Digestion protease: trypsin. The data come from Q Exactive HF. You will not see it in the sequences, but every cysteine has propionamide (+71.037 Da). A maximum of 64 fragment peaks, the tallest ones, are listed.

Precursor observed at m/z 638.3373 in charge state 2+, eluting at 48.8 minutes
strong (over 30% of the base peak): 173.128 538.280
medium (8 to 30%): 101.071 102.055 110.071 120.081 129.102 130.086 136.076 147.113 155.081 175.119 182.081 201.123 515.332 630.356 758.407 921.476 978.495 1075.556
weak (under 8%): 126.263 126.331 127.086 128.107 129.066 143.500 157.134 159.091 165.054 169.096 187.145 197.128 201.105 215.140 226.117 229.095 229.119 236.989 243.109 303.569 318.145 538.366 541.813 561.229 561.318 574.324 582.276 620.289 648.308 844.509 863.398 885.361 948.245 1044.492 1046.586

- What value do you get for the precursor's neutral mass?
  1274.660 Da. Working: subtract the proton mass 1.00728 from the m/z, then multiply by 2.

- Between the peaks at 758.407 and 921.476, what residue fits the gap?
  The gap equals 163.069 and corresponds to tyrosine (Y), which has a residue mass of 163.063.

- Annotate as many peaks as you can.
  175.119,y1 +R
515.332,y4 +INL
630.356,y5 +D
758.407,y6 +Q
921.476,y7 +Y
978.495,y8 +G
1075.556,y9 +P
538.280,y9²⁺
201.123,b2 +SI
173.128,a2
127.086,PG-CO internal
155.081,PG internal
229.119,DI internal
318.145,PGY internal
561.229,PGYQD internal
101.071,immonium Q
136.076,immonium Y

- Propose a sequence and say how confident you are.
  SIPGYQDINLR
P(correct): 99%

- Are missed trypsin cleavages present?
  The peptide contains none.

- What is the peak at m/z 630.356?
  At m/z 630.356 the ion is y5, which denotes the last 5 residues (DINLR), charge 1+.

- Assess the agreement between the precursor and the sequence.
  The calculated m/z equals 638.3382; accordingly, the error equals -1.5 ppm.